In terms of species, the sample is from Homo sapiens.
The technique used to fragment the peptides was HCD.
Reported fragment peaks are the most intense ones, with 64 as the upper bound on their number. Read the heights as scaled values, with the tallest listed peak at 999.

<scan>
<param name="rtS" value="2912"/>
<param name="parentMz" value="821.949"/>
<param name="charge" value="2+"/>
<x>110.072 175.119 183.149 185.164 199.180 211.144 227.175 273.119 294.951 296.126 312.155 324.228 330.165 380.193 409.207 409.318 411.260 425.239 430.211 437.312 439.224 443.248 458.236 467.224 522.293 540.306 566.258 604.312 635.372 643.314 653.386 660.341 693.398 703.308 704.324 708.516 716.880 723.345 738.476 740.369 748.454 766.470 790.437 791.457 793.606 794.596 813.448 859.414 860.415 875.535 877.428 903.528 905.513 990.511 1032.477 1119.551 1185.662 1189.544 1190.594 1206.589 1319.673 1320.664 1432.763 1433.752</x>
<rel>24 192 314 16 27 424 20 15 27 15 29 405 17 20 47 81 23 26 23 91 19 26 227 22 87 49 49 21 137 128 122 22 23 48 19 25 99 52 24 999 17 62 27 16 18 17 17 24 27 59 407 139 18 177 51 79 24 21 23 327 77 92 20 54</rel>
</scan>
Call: PILISEIHPGQPADR
Chance of being right: 99%
Modified residues: none
Elemental formula: C73H119N21O22
Bond coverage: 10 of 14
Source protein: Golgi-associated PDZ and coiled-coil motif-containing protein (GOPC, Q9HD26)
Residues: 312-326
Measured neutral mass: 1641.883 Da
Residues the ladder does not order: P1-I2, G10-Q11, P12-D14
Fragment ions: 175.119: y1 +R, 458.236: y4 +PAD, 643.314: y6 +GQ, 740.369: y7 +P, 877.428: y8 +H, 990.511: y9 +I, 1119.551: y10 +E, 1206.589: y11 +S, 1319.673: y12 +I, 660.341: y12++, 1432.763: y13 +L, 716.880: y13++, 211.144: b2 +PI, 324.228: b3 +L, 437.312: b4 +I, 653.386: b6 +SE, 766.470: b7 +I, 903.528: b8 +H, 1185.662: b11 +PGQ, 273.119: y2-NH3, 723.345: y7-NH3, 859.414: y8-H2O, 430.211: y8-H2O++, 635.372: b6-H2O, 748.454: b7-H2O, 183.149: a2, 409.318: a4, 738.476: a7, 875.535: a8, 199.180: int IL-CO, 227.175: int IL, 312.155: int ISE-H2O, 330.165: int ISE, 380.193: int EIH, 443.248: int LISE, 467.224: int SEIH, 566.258: int PGQPAD, 110.072: imm. H